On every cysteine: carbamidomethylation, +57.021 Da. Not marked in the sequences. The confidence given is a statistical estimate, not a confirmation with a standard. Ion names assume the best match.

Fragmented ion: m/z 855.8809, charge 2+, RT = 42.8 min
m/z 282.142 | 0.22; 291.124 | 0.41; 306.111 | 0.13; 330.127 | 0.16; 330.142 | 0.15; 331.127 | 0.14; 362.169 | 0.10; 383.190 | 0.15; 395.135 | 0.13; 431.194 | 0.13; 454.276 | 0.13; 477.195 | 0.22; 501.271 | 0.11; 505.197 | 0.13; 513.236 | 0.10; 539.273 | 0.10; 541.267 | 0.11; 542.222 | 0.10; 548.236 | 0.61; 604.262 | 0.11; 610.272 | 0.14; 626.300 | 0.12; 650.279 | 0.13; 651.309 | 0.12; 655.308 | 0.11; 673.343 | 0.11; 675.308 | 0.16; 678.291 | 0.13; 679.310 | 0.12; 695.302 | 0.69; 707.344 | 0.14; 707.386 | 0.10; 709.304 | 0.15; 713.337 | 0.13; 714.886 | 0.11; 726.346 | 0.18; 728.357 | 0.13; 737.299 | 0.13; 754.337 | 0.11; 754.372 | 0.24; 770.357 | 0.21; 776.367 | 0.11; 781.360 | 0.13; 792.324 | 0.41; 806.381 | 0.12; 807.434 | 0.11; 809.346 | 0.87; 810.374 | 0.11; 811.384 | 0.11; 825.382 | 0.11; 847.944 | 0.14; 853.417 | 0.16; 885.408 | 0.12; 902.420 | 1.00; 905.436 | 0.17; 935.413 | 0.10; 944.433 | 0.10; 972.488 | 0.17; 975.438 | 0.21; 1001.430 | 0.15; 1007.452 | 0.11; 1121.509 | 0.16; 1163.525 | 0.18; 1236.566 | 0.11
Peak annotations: 291.124 y(3) +TGN, 362.169 y(4) +A, 902.420 y(9), 1163.525 y(11) +FN, 330.127 b(3) +AEE, 477.195 b(4) +F, 548.236 b(5) +A, 695.302 b(6) +F, 809.346 b(7) +N, 1121.509 b(10) +PSQ, 885.408 y(9)-NH3, 792.324 b(7)-NH3, 975.438 b(9)-H2O, 331.127 int(SQD)
Interpretation: AEEFAFNPSQDLATGN
Reliability: very strong, 99%
Mods: none
Calculated monoisotopic mass: 1709.7533 Da
Mass error: -3.5 ppm
Bond coverage: 8 of 15
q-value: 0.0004
Source protein: TonB-dependent receptor (CCNA_02910, A0A0H3CBS1)
Location: 555-570
Precursor neutral mass: 1709.747 Da
Cleavage: one end was not made by the enzyme

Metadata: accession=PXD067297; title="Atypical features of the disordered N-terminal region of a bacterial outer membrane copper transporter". This one is from Caulobacter vibrioides NA1000. Recorded for this sample: strain: NA1000; medium: PYE. The sample was digested using trypsin. The experiment used timsTOF Pro as its mass spectrometer.